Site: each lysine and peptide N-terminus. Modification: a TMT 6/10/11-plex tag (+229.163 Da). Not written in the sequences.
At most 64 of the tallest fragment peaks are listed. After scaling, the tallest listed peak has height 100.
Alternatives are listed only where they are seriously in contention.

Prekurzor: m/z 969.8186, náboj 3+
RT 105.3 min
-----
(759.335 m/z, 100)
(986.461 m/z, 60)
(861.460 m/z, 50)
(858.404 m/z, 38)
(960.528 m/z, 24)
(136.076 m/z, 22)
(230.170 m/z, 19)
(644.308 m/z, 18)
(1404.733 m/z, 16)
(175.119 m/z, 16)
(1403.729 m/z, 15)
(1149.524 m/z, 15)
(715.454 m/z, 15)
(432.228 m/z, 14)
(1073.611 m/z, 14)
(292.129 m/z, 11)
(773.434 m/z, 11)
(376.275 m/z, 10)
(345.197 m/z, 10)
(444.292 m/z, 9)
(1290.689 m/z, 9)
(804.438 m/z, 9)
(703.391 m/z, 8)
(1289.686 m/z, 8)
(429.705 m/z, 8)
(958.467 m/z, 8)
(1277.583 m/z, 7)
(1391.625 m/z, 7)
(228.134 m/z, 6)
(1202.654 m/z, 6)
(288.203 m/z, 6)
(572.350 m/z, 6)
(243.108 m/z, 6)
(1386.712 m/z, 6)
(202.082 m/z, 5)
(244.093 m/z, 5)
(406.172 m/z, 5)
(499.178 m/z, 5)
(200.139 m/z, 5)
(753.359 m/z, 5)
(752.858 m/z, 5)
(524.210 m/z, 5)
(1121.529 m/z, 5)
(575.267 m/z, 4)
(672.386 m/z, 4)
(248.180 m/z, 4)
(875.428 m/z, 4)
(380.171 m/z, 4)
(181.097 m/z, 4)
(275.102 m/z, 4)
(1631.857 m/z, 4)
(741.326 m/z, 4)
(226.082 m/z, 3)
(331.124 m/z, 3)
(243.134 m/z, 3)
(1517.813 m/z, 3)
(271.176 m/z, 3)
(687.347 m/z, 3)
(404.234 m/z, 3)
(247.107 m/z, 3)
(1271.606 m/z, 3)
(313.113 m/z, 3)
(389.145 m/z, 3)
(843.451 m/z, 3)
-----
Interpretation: DSPDDVQYQNINSELVGTMQGVIR
Assignment confidence: 99%
PTMs: only the fixed ones
Elemental formula: C120[13C]4H200N33[15N]O44S
Theoretical neutral mass: 2906.4283 Da
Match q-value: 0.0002
Protein's organism: Drosophila melanogaster
Residues the ladder does not order: P3-D4, G21-V22
Fragment ions:
b5: 759.335
b7: 986.461
y8: 861.460
b6: 858.404
y9: 960.528
imm(Y): 136.076
whole tag: 230.170
b4: 644.308
y13 13C: 1404.733
y1: 175.119
y13: 1403.729
b8: 1149.524
b2: 432.228
y10: 1073.611
int. QY: 292.129
b1: 345.197
y4: 444.292
y12 13C: 1290.689
y7: 804.438
y6: 703.391
y12: 1289.686
a7: 958.467
b9: 1277.583
b10: 1391.625
int. VQ: 228.134
y11: 1202.654
y2: 288.203
y5: 572.350
int. QN: 243.108
y13-NH3: 1386.712
int. NS: 202.082
int. YQN: 406.172
int. VQ-CO: 200.139
a8: 1121.529
b5-H2O: 741.326
int. NSE: 331.124
int. EL: 243.134
y2-NH3: 271.176
a2: 404.234
int. NSE-H2O: 313.113
y8-H2O: 843.451

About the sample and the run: Taxonomy: Drosophila melanogaster. The sample: run type: fraction series; strain: w1118; material: thorax (skeletal muscle), male; mixed conditions: age 1 week and 8 weeks; fraction: 9. The sample was digested using trypsin. Setup: Orbitrap Fusion, HCD.